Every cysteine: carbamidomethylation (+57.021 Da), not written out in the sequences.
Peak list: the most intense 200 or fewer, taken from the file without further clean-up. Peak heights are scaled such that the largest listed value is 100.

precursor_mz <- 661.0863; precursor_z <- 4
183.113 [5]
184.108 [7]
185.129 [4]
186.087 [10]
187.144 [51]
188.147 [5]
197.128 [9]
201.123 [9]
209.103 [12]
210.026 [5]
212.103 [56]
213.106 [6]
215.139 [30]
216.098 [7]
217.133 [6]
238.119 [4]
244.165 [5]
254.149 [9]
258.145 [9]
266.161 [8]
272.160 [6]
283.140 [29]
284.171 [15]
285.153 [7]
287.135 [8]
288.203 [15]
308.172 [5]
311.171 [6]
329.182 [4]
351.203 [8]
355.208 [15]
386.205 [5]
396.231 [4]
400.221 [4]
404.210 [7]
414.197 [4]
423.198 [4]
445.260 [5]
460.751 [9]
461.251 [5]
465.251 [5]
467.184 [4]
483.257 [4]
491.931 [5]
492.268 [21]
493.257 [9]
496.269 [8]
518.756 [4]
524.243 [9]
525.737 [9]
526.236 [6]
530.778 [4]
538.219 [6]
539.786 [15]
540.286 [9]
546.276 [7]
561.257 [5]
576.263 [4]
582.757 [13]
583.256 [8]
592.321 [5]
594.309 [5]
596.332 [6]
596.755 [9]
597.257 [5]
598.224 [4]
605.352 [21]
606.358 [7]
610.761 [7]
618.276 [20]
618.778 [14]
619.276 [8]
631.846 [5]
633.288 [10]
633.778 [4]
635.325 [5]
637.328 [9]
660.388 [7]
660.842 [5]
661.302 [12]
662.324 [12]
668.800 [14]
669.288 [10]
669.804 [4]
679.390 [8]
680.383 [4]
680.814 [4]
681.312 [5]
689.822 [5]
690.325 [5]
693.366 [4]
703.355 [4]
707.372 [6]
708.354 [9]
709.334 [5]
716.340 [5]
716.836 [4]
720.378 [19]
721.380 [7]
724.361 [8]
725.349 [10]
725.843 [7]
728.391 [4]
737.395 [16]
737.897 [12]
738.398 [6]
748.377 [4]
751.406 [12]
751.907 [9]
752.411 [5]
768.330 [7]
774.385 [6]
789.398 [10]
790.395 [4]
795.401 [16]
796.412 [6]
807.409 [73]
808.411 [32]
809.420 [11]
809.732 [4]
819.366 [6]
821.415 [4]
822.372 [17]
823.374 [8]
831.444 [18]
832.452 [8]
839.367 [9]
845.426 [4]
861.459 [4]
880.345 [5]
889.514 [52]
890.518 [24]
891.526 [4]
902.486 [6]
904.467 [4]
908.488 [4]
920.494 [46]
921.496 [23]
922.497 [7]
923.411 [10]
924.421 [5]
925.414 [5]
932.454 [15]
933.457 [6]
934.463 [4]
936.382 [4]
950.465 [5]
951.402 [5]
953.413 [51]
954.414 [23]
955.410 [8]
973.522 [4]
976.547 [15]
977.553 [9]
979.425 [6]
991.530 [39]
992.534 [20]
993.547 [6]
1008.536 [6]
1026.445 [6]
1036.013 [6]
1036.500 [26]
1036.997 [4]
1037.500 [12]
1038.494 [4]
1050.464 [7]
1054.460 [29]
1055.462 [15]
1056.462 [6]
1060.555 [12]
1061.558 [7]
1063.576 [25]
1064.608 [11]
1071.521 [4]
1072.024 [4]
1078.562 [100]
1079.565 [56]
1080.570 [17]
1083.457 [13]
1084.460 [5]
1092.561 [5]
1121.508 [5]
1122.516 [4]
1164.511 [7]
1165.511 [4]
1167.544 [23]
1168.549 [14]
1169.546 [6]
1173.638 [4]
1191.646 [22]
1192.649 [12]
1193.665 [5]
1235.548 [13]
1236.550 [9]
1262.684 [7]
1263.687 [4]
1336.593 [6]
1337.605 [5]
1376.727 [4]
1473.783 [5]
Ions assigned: 284.171 y2, 355.208 y3, 492.268 y4, 605.352 y5, 720.378 y6, 807.409 y7, 404.210 y7++, 920.494 y8, 460.751 y8++, 991.530 y9, 496.269 y9++, 1078.562 y10, 539.786 y10++, 1191.646 y11, 596.332 y11++, 1262.684 y12, 631.846 y12++, 1376.727 y13, 1473.783 y14, 737.395 y14++, 491.931 y14+++, 1036.013 y19++, 1071.521 y20++, 215.139 b2, 329.182 b3, 400.221 b4, 1036.500 b10, 518.756 b10++, 1167.544 b11, 689.822 b13++, 725.349 b14++, 266.161 y2-H2O, 703.355 y6-NH3, 789.398 y7-H2O, 902.486 y8-H2O, 973.522 y9-H2O, 1060.555 y10-H2O, 530.778 y10-H2O++, 1173.638 y11-H2O, 728.391 y14-H2O++, 197.128 b2-H2O, 311.171 b3-H2O, 680.814 b13-H2O++, 681.312 b13-NH3++, 716.340 b14-H2O++, 187.144 a2, 183.113 int. LS-H2O, 184.108 int. PN-CO, 185.129 int. AL, 186.087 int. NA, 201.123 int. LS, 209.103 int. AH, 212.103 int. PN, 216.098 int. TN, 254.149 int. ALS-H2O, 272.160 int. ALS, 283.140 int. PNA, 285.153 int. NAV, 287.135 int. TNA, 308.172 int. VAH, 386.205 int. TNAV, 423.198 int. AHVD, 467.184 int. HVDD, 483.257 int. PNALS, 188.147 a2 isotope, 213.106 int. PN isotope, 461.251 y8++ isotope, 540.286 y10++ isotope, 606.358 y5 isotope, 690.325 b13++ isotope, 716.836 b14-H2O++ isotope, 721.380 y6 isotope, 737.897 y14++ isotope, 738.398 y14++ 2nd isotope, 790.395 y7-H2O isotope, 808.411 y7 isotope, 809.420 y7 2nd isotope, 921.496 y8 isotope, 922.497 y8 2nd isotope, 992.534 y9 isotope, 1037.500 b10 isotope, 1061.558 y10-H2O isotope, 1072.024 y20++ isotope, 1079.565 y10 isotope, 1080.570 y10 2nd isotope, 1168.549 b11 isotope, 1169.546 b11 2nd isotope, 1192.649 y11 isotope, 1263.687 y12 isotope
Candidates: {"LTNAVAHVDDMPNALSALSDLHAHK picked at isotope +1": "90%"}
Chemical formula: C113H182N34O37S; Matched intensity: 55%; Backbone bonds with an ion: 19 of 24; Precursor neutral mass: 2640.316 Da (M+1 peak); Order not shown by the fragments: L1-T2, H7-D10, H24-K25

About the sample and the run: The sample is from Homo sapiens. Fragmented by HCD.